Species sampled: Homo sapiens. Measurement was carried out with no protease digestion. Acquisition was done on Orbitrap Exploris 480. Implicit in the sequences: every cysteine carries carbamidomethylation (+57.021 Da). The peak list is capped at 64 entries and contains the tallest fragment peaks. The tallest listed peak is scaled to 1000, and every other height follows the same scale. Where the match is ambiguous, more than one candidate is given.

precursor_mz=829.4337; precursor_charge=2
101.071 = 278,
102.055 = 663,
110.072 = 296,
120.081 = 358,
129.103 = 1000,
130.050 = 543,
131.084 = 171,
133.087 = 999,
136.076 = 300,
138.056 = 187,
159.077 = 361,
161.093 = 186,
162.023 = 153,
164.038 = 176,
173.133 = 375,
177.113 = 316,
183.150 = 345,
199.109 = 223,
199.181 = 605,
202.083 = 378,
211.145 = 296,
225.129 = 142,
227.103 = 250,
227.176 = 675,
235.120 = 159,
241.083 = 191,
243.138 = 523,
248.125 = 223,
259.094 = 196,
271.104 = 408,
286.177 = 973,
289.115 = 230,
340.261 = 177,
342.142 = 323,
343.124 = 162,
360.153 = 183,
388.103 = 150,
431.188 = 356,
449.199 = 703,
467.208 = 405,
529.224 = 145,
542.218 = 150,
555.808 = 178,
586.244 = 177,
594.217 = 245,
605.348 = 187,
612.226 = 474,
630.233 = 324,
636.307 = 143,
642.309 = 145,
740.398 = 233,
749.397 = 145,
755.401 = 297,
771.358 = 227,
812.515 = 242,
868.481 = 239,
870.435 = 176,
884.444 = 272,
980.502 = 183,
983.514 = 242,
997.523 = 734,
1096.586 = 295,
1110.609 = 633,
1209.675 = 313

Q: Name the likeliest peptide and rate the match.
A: LILEGNDIELVSNSAA
Posterior probability: 0.90
Other candidates: -

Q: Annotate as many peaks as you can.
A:
- E immonium, 102.055
- y2, 161.093
- a2, 199.181
- b2, 227.176
- y3, 248.125
- int SNS-H2O, 271.104
- int SNS, 289.115
- b3, 340.261
- int SNSA, 360.153
- y5-H2O, 431.188
- y5, 449.199
- b7, 755.401
- b8, 868.481
- b9-NH3, 980.502
- b9, 997.523
- b10, 1110.609
- b11, 1209.675

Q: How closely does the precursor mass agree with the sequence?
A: The m/z calculates to 829.4358, so the error is -2.5 ppm.

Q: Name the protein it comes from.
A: Large ribosomal subunit protein uL6 (RPL9, P32969), residues 144 to 159.